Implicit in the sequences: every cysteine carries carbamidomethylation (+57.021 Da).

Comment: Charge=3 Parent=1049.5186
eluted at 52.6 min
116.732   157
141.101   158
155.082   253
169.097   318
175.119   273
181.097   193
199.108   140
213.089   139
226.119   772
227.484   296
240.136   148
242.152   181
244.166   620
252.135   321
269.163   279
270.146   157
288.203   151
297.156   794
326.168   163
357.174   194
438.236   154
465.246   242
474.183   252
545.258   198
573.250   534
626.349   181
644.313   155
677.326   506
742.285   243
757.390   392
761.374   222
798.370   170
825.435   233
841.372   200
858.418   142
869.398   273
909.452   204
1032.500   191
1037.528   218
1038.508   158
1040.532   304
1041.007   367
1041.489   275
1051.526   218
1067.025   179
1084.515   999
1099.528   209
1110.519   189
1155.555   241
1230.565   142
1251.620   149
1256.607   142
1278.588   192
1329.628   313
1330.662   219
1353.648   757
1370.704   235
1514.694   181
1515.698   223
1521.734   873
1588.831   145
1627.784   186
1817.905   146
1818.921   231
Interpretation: IQDVGLMPMGGMVPGAAPAPTAPEAAEEDVPK
Confidence: probable
Alternatives: nothing close
PTMs: none; Error: +6.5 ppm; Bonds covered: 14 of 31; Organism: Bos taurus; Measured neutral mass: 3145.534 Da; Order not fixed by the main ion series: I1-Q2, V4-L6, P8-G11, P14-A17, P18-A19, P23-E24, A25-V30, P31-K32
Marked peaks: 226.12 = internal-PGA, 240.14 = internal-AAP, 242.15 = b2+, 244.17 = y2+, 252.14 = internal-APT-H2O, 270.15 = internal-APT, 297.16 = internal-PGAA, 357.17 = b3+, 438.24 = b4-H2O+, 465.25 = internal-PGAAPA, 474.18 = internal-PMGGM, 573.25 = internal-PMGGMV, 626.35 = b6+, 677.33 = y13++, 757.39 = b7+, 761.37 = y15++, 858.42 = y8+, 909.45 = y19++, 1084.52 = y10+, 1099.53 = b11+, 1155.56 = y11+, 1230.57 = b12+, 1256.61 = y12+, 1329.63 = b13+, 1353.65 = y13+, 1521.73 = y15+, 1817.91 = y19+, 1818.92 = y19+ M+1

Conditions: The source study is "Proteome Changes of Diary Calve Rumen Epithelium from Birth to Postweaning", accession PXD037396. The sample derives from Bos taurus. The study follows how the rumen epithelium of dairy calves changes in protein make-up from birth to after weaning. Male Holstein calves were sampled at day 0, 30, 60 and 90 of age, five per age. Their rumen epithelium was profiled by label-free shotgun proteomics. Proteins were subjected to digestion with trypsin. The measurements used Q Exactive HF as the mass spectrometer and HCD for fragmentation.